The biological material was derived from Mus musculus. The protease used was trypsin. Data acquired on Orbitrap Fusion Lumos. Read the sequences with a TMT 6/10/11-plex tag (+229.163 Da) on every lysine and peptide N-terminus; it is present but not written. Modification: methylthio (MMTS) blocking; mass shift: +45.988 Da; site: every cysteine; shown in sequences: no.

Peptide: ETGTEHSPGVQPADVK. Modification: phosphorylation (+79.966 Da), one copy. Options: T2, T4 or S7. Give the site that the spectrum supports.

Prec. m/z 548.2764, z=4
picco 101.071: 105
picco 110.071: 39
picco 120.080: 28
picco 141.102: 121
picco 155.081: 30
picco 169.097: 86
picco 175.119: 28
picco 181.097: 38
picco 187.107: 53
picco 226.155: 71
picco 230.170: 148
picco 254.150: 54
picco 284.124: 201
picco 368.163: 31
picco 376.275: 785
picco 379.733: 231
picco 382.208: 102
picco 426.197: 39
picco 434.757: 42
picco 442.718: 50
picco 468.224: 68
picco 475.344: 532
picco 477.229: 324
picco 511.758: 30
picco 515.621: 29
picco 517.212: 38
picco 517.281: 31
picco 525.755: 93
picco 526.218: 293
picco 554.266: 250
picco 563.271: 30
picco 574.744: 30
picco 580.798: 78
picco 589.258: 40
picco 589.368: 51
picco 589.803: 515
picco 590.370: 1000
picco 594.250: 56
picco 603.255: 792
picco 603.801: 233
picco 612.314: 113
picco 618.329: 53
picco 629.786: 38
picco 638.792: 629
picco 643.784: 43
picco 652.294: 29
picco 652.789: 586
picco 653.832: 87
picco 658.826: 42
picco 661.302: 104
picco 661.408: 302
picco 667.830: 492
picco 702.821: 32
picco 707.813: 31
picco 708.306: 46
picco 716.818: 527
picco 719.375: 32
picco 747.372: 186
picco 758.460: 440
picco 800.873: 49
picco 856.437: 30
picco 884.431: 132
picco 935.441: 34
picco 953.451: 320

So it is S7: ETGTEHS[+79.9663]PGVQPADVK. What is seen for y10++ at 653.832, b5 at 747.372 and b6 at 884.431 fits S7 and does not fit T4. Fits S7, not T2: y10++ at 653.832, b5 at 747.372 and b6 at 884.431.

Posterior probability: 98%
Peak identities:
* 376.275 = y1 +K
* 475.344 = y2 +V
* 590.370 = y3 +D
* 661.408 = y4 +A
* 758.460 = y5 +P
* 379.733 = y5++
* 653.832 = y10++
* 517.281 = b3 +ETG
* 618.329 = b4 +T
* 747.372 = b5 +E
* 884.431 = b6 +H
* 442.718 = b6++
* 526.218 = b7++ +S[+79.9663]
* 574.744 = b8++ +P
* 603.255 = b9++ +G
* 652.789 = b10++ +V
* 716.818 = b11++ +Q
* 434.757 = y6-H2O++
* 953.451 = b7-H3PO4
* 477.229 = b7-H3PO4++
* 517.212 = b7-H2O++
* 525.755 = b8-H3PO4++
* 554.266 = b9-H3PO4++
* 594.250 = b9-H2O++
* 603.801 = b10-H3PO4++
* 643.784 = b10-H2O++
* 667.830 = b11-H3PO4++
* 707.813 = b11-H2O++
* 708.306 = b11-NH3++
* 719.375 = a5
* 856.437 = a6
* 141.102 = internal PA-CO
* 155.081 = internal PG
* 169.097 = internal PA
* 254.150 = internal PGV
* 284.124 = internal PAD
* 382.208 = internal PGVQ
* 101.071 = immonium Q
* 110.071 = immonium H
* 230.170 = tag ion